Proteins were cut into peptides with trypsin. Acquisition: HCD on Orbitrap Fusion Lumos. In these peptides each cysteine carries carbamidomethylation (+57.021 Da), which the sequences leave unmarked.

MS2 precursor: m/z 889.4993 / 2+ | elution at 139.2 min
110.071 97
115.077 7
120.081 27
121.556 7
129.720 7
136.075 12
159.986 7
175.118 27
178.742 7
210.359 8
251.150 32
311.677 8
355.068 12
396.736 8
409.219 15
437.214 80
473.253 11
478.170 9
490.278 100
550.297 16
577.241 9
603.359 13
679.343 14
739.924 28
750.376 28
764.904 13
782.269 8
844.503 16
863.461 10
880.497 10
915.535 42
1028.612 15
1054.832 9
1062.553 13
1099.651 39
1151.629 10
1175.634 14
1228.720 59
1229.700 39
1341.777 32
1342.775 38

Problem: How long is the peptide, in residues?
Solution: 16 residues.

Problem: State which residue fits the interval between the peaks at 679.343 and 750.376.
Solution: That is a gap of 71.033, so it matches alanine (A) (residue mass 71.037).

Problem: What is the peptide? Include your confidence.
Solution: DALHLEALAQLIPFAR [very strong, 99%]

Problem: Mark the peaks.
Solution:
H immonium: 110.07
F immonium: 120.08
y1: 175.12
LH internal: 251.15
a4: 409.22
b4: 437.21
y4-NH3: 473.25
y4: 490.28
b5: 550.30
y5: 603.36
b6: 679.34
y13 2+: 739.92
b7: 750.38
y7: 844.50
b8: 863.46
parent-H2O 2+: 880.50
y8: 915.54
y9: 1028.61
b10: 1062.55
y10: 1099.65
b11: 1175.63
y11: 1228.72
y12: 1341.78
y12 M+1: 1342.78